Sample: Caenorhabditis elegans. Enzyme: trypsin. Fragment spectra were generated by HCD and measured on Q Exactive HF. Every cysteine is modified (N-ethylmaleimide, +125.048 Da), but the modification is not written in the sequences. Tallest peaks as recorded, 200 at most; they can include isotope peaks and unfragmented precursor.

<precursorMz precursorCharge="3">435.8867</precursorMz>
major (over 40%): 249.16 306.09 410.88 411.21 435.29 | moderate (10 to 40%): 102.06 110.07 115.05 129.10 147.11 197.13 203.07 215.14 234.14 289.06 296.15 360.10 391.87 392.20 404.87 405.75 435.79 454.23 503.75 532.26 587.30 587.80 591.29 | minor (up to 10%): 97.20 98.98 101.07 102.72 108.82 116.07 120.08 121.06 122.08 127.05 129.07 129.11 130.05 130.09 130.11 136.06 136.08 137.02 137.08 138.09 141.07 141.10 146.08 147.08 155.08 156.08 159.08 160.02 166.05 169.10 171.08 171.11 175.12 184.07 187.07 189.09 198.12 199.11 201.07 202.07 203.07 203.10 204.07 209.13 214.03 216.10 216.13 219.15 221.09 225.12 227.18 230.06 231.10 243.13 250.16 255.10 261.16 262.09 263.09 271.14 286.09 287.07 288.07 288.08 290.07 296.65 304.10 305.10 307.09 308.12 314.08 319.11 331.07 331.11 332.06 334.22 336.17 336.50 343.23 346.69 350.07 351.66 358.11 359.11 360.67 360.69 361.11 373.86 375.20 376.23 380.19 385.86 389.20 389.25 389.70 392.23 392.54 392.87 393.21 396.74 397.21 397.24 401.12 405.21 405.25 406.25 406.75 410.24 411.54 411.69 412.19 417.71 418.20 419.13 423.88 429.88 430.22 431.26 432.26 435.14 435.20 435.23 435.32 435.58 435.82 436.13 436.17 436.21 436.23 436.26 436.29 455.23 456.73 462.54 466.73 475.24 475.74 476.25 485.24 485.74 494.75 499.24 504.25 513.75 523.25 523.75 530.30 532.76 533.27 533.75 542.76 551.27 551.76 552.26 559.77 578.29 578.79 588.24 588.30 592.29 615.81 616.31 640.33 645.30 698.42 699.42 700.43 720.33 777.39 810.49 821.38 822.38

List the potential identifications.
ELK[GG]TEHGYSK [99%]

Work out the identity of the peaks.
y1-H2O at 129.10; y4 at 454.23; a2 at 215.14; immonium H at 110.07; y8^2 at 532.26; y1 at 147.11; y5 at 591.29; a1 at 102.06; y2 at 234.14; y5^2 at 296.15; y1-NH3 at 130.09; immonium Y at 136.08; precursor-H2O^3 at 429.88; y7 at 821.38; y8^2 M+1 at 532.76; y5 M+1 at 592.29; y2-H2O at 216.13; precursor-H2O^3 M+1 at 430.22; y6-H2O^2 at 351.66; b6-NH3^2 at 418.20; y3 at 397.21; b2-H2O at 225.12; y8-H2O^2 at 523.25; y8-H2O^2 M+1 at 523.75; y4 M+1 at 455.23; y7 M+1 at 822.38; y6 at 720.33; y5^2 M+1 at 296.65; y6^2 at 360.67; b6-H2O^2 at 417.71; y3^2 at 199.11; y9^3 at 392.87; y9^3 M+1 at 393.21; int. GYS at 308.12; immonium Y M+1 at 137.08; y8^2 M+2 at 533.27; b2 at 243.13